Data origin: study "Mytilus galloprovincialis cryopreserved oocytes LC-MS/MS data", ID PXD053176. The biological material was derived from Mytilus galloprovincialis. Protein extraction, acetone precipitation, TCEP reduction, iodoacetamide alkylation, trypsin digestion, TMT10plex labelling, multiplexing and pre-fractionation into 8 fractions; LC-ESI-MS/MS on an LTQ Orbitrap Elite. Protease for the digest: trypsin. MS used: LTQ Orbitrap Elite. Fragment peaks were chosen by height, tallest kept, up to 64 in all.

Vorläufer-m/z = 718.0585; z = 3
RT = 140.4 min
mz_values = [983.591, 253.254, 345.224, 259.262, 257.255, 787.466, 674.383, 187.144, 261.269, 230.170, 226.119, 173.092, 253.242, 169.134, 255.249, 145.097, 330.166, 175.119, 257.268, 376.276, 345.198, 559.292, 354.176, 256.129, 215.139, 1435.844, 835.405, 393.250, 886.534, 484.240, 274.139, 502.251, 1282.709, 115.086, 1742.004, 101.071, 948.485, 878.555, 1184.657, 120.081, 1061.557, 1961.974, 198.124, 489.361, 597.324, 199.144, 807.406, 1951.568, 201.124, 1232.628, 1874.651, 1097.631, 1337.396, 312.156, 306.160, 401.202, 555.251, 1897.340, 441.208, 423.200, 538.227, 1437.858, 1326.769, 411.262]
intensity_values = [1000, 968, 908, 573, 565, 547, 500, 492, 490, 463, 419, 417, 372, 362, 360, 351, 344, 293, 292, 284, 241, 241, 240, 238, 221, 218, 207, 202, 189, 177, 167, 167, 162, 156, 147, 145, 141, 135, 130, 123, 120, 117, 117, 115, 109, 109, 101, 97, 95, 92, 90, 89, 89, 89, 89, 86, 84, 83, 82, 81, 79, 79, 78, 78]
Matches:
1. TATIDIPQQSNPVITIDGIR (0.99)
Formula: C93H158N26O32 | Calculated mass: 2151.1535 Da | Matched intensity: 40% | Cleavages seen: 11 of 19 | Protein match: Uncharacterized protein (MGAL_10B013252, A0A8B6GPB5) | Measured neutral mass: 2151.154 Da | Residues whose order the peaks leave open: T1-A2, I4-D5, I6-Q9, T15-D17, G18-I19
Fragment annotation: y1+ at 175.119; y3+ at 345.224; y6+ at 674.383; y7+ at 787.466; y8+ at 886.534; y9+ at 983.591; y10+ at 1097.631; y11+ at 1184.657; b2+ at 173.092; b3+ at 274.139; b5+ at 502.251; b3-H2O+ at 256.129; b5-H2O+ at 484.240; b6-H2O+ at 597.324; a2+ at 145.097; int. TID-H2O at 312.156; int. TID at 330.166; int. PQQ at 354.176; int. ATID at 401.202; int. PVIT at 411.262; int. PQQS at 441.208; int. PQQSN at 555.251; immonium Q at 101.071